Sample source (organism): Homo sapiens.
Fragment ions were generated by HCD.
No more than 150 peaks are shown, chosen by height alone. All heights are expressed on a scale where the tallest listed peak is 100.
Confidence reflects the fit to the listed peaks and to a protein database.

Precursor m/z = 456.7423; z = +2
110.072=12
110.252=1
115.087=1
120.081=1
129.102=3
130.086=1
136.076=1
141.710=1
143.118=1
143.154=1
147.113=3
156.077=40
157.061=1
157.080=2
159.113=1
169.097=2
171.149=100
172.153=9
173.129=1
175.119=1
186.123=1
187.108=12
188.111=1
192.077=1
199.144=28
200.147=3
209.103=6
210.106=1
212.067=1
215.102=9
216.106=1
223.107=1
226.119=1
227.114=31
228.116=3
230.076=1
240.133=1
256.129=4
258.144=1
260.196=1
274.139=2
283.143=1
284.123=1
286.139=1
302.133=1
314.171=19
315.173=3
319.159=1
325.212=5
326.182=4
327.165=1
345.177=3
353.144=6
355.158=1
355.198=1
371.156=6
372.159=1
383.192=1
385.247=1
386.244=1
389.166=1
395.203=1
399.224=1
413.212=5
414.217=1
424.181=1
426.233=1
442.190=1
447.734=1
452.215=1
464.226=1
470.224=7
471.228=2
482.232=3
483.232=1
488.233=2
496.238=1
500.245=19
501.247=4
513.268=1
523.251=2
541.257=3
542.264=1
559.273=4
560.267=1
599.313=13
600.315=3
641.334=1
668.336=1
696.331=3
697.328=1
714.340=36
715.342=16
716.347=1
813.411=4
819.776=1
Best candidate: VVN(deam)VSSVAH (confidence 99%)
Theoretical neutral mass: 911.4712 Da | Error: -1.3 ppm | Protein match: Retinol dehydrogenase 12 (RDH12, Q96NR8) | Protein positions: 170-178 | Protein's organism: Homo sapiens | Neutral mass: 911.470 Da | Order not shown by the fragments: none
Fragment ions: y1 +H at 156.077; y2 +A at 227.114; y3 +V at 326.182; y4 +S at 413.212; y5 +S at 500.245; y6 +V at 599.313; y7 +N(deam) at 714.340; y8 +V at 813.411; b2 +VV at 199.144; b3 +N(deam) at 314.171; y2-18 at 209.103; y4-18 at 395.203; y5-18 at 482.232; y7-18 at 696.331; a2 at 171.149; p-18(2+) at 447.734; VS-28 internal at 159.113; VS-18 internal at 169.097; VS internal at 187.108; VN(deam) internal at 215.102; SVA-18 internal at 240.133; VSS-18 internal at 256.129; SVA internal at 258.144; VSS internal at 274.139; N(deam)VS-18 internal at 284.123; N(deam)VS internal at 302.133; SSVA internal at 345.177; N(deam)VSS internal at 389.166; imm. H at 110.072; y1 isotope at 157.080; a2 isotope at 172.153; VS internal isotope at 188.111; b2 isotope at 200.147; y2-18 isotope at 210.106; VN(deam) internal isotope at 216.106; y2 isotope at 228.116; b3 isotope at 315.173; y4 isotope at 414.217; y5-18 isotope at 483.232; y5 isotope at 501.247; y6 isotope at 600.315; y7-18 isotope at 697.328; y7 isotope at 715.342; y7 2nd isotope at 716.347